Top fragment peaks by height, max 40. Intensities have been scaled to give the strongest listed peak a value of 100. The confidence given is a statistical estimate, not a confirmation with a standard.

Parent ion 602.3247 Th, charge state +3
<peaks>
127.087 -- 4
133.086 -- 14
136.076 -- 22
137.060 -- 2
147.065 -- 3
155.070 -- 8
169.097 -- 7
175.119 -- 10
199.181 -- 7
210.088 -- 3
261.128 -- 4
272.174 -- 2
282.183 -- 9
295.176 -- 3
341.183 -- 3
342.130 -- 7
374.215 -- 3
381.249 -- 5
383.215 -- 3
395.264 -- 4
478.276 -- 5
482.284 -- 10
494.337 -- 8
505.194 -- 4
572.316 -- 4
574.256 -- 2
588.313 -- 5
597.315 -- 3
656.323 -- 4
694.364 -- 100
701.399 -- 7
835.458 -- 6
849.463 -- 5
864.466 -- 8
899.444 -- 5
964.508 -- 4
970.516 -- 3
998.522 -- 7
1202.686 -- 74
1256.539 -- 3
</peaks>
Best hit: VPALIPEDYLPDVHAR (prob. 0.99)
Theoretical neutral mass: 1803.9519 Da; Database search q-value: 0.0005; Observed mass: 1803.952 Da; Residues the ladder does not order: V1-L4, P6-D8, H14-A15
Marked peaks:
- Imm-Y, 136.08
- int PA, 169.10
- y1, 175.12
- int PAL, 282.18
- int PED, 342.13
- b4, 381.25
- y3, 383.22
- int PALI, 395.26
- y4, 482.28
- b5, 494.34
- int PEDY, 505.19
- y5, 597.32
- y11 2+, 656.32
- y6, 694.36
- b8, 835.46
- y8, 970.52
- b9, 998.52

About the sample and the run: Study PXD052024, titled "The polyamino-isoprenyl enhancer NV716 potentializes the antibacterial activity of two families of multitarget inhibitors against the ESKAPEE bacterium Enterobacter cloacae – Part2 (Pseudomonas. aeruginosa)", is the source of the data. Organism: Pseudomonas aeruginosa BWHPSA046. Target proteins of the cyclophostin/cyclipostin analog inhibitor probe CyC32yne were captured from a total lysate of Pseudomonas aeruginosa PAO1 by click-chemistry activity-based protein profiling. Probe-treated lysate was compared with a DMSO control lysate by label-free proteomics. Sample conditions: strain: PAO1; material: total cell lysate; extract: streptavidin enrichment of desthiobiotin-clicked proteins. Proteolysis: trypsin. Instrument used: Q Exactive Plus. The peak lists were processed by MaxQuant, which moves fragments of known charge to their 1+ m/z.